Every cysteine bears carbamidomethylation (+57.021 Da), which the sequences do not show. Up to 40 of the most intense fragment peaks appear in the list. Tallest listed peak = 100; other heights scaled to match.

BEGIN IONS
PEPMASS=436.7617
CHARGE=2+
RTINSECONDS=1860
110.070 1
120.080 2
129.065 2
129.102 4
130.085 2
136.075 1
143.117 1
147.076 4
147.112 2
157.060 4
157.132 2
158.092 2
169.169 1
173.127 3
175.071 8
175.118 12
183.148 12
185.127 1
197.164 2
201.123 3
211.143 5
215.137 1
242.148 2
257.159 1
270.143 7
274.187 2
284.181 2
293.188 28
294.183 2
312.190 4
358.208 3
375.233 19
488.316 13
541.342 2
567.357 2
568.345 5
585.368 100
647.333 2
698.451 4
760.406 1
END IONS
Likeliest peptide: SSIPITVR
Estimated confidence: 0.99
Modified residues: none; Molecular formula: C38H69N11O12; Calculated mass: 871.5127 Da; Precursor mass error: -4.4 ppm; Protein: DNA replication licensing factor MCM5 (MCM5, P33992); Location: 604-611; Species: Homo sapiens; Precursor neutral mass: 871.509 Da; Order not fixed by the main ion series: none
Assignments: 585.368 y5, 293.188 y5^2, 375.233 y3, 488.316 y4, 183.148 internal IP-CO, 175.118 y1, 175.071 b2, 270.143 b3-H2O, 211.143 internal IP, 568.345 y5-NH3, 147.076 a2, 157.060 b2-H2O, 698.451 y6, 312.190 internal PIT, 358.208 y3-NH3, 201.123 internal SI, 173.127 internal SI-CO, 158.092 y1-NH3, 567.357 y5-H2O, 274.187 y2, 284.181 y5-H2O^2, 257.159 y2-NH3, 215.137 internal IT

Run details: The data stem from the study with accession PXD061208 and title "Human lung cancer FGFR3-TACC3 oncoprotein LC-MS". The sample originates from Homo sapiens. Conditions of this sample: strain: A549; material: cell lysate immunoprecipitate; genotype: FGFR3 overexpression; extract: anti-FLAG immunoprecipitation. The protein sample was treated with trypsin for digestion. Fragmentation was carried out by HCD, with Orbitrap Exploris 480 as the instrument.